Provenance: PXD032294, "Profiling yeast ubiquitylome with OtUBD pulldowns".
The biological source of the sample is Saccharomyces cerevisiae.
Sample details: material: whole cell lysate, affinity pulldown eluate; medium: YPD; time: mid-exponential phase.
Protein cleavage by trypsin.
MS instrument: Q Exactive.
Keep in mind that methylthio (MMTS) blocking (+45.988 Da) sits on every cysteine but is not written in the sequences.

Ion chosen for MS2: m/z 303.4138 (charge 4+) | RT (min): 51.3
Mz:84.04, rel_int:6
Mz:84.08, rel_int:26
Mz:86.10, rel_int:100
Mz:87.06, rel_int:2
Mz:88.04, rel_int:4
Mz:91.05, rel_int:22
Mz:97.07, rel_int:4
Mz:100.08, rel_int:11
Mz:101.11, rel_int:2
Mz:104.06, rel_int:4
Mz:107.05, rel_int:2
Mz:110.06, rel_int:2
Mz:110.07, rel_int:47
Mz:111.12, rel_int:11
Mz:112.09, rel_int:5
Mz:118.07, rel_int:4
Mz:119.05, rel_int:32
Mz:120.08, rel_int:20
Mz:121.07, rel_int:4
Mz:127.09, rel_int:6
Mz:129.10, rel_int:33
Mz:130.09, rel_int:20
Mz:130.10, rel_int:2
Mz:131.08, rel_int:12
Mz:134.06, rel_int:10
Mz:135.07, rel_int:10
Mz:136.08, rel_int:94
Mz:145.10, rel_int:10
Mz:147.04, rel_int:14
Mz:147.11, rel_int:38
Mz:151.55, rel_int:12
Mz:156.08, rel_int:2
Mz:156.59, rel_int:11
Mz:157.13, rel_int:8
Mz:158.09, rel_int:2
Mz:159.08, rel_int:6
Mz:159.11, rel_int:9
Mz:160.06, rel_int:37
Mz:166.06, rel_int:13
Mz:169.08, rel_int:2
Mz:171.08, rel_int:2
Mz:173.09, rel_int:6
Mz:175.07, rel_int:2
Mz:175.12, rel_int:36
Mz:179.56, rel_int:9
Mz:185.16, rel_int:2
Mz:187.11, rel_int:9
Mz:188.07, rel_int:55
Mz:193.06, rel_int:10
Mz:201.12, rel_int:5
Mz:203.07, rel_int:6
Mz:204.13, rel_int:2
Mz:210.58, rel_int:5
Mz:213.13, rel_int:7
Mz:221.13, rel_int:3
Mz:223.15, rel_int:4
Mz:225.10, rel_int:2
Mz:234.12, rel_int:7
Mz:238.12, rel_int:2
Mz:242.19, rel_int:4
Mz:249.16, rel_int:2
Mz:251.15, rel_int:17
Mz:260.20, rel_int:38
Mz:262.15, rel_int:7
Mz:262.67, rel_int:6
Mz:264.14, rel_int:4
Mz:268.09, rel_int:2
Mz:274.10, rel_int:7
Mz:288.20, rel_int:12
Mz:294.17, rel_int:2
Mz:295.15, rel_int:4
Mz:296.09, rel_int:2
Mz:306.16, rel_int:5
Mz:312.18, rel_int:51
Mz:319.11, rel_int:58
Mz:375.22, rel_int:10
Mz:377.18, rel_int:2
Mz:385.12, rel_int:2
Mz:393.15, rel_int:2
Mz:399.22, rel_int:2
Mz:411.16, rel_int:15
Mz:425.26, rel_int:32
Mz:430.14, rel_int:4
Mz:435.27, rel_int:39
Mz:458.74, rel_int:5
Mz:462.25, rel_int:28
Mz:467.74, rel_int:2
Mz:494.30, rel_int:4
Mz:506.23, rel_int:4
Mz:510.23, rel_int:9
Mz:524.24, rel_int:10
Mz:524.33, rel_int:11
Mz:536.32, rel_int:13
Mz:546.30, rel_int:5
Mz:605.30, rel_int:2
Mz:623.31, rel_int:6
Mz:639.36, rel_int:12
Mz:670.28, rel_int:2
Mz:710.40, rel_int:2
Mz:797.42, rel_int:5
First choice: YIHSADVLHR - 85%; YIHSADVIHR - 10%
Mass alone cannot separate the I and L versions.
Modifications: none
Chemical formula: C54H83N17O15
Calculated monoisotopic mass: 1209.6255 Da
Error: +0.5 ppm
Cleavages seen: 8 of 9
Residues whose order the peaks leave open: Y1-I2
Peak labels for the first candidate: imm L/I 86.10 | imm D 88.04 | imm H 110.07 | imm R-NH3 112.09 | imm Y 136.08 | y2++ 156.59 | y1-NH3+ 158.09 | y1+ 175.12 | y3++ 213.13 | a2+ 249.16 | y4++ 262.67 | int. SAD 274.10 | y2-H2O+ 294.17 | y2-NH3+ 295.15 | y2+ 312.18 | y7++ 399.22 | int. HSAD 411.16 | y3+ 425.26 | y8-H2O++ 458.74 | y8++ 467.74 | y4+ 524.33 | y5+ 639.36 | y6+ 710.40 | y7+ 797.42